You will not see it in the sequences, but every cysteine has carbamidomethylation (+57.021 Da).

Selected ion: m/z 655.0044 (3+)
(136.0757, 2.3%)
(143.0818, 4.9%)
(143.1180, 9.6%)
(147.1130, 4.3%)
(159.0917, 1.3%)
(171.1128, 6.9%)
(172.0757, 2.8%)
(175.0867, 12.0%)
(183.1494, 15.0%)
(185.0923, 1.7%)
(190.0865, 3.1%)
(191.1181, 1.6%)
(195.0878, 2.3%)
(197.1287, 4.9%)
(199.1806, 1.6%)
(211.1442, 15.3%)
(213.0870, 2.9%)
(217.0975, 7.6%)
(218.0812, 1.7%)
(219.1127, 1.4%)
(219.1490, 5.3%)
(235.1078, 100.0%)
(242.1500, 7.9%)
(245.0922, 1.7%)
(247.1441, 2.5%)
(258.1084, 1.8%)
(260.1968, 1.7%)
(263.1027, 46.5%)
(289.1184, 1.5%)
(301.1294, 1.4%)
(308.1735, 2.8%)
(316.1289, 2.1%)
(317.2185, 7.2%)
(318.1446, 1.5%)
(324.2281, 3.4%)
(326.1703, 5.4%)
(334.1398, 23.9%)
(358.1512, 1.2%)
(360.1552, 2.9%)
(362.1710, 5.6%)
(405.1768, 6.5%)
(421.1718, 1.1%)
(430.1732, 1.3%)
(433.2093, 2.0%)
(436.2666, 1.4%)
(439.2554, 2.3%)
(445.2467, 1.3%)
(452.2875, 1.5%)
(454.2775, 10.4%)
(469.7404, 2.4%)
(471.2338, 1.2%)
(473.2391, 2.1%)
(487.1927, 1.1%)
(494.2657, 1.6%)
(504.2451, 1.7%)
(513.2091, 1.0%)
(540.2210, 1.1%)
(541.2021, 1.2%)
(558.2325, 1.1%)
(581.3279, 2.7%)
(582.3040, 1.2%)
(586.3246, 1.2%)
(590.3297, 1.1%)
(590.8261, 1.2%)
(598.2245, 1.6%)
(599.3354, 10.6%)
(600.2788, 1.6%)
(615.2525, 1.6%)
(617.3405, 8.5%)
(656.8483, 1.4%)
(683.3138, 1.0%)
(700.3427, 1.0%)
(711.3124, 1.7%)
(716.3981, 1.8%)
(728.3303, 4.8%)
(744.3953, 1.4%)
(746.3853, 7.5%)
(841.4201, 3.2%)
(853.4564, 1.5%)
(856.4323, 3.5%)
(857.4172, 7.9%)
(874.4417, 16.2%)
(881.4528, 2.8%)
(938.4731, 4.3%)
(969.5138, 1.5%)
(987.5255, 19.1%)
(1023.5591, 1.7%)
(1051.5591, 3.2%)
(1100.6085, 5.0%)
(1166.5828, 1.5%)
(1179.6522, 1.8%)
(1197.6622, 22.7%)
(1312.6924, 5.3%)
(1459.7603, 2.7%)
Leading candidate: DFAAVFDPIIQEYHGIK
Match confidence: 0.50
Not ruled out: DFAAVFDPLIQEYHGIK, probability 0.50
Leucine and isoleucine cannot be told apart here.
Ion assignments under the best match: 147.1130 [y1 +K] | 260.1968 [y2 +I] | 317.2185 [y3 +G] | 454.2775 [y4 +H] | 617.3405 [y5 +Y] | 746.3853 [y6 +E] | 874.4417 [y7 +Q] | 987.5255 [y8 +I] | 494.2657 [y8++] | 1100.6085 [y9 +I] | 1197.6622 [y10 +P] | 599.3354 [y10++] | 1312.6924 [y11 +D] | 656.8483 [y11++] | 1459.7603 [y12 +F] | 263.1027 [b2 +DF] | 334.1398 [b3 +A] | 405.1768 [b4 +A] | 504.2451 [b5 +V] | 436.2666 [y4-H2O] | 856.4323 [y7-H2O] | 857.4172 [y7-NH3] | 969.5138 [y8-H2O] | 1179.6522 [y10-H2O] | 590.3297 [y10-H2O++] | 590.8261 [y10-NH3++] | 245.0922 [b2-H2O] | 316.1289 [b3-H2O] | 235.1078 [a2] | 143.0818 [internal-AA] | 143.1180 [internal-AV-CO] | 171.1128 [internal-AV] | 183.1494 [internal-PI-CO] | 185.0923 [internal-DP-CO] | 191.1181 [internal-FA-CO] | 195.0878 [internal-HG] | 211.1442 [internal-PI] | 213.0870 [internal-DP] | 219.1127 [internal-FA] | 219.1490 [internal-VF-CO] | 242.1500 [internal-IQ] | 247.1441 [internal-VF] | 258.1084 [internal-QE] | 301.1294 [internal-YH] | 308.1735 [internal-HGI] | 324.2281 [internal-PII] | 326.1703 [internal-DPI] | 358.1512 [internal-YHG] | 360.1552 [internal-FDP] | 362.1710 [internal-VFD] | 421.1718 [internal-QEY] | 430.1732 [internal-EYH] | 433.2093 [internal-AVFD] | 439.2554 [internal-DPII] | 452.2875 [internal-PIIQ] | 471.2338 [internal-YHGI] | 473.2391 [internal-FDPI] | 487.1927 [internal-EYHG] | 558.2325 [internal-QEYH] | 581.3279 [internal-PIIQE] | 744.3953 [internal-PIIQEY] | 136.0757 [Imm-Y]

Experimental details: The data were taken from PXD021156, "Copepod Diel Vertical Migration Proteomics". Recorded for this sample: organism: Pleuromamma xiphias; material: whole body (single copepod); setting: open ocean, subtropical Atlantic, plankton tow. Enzyme used for proteolysis: trypsin. Recorded with HCD fragmentation (instrument: Q Exactive).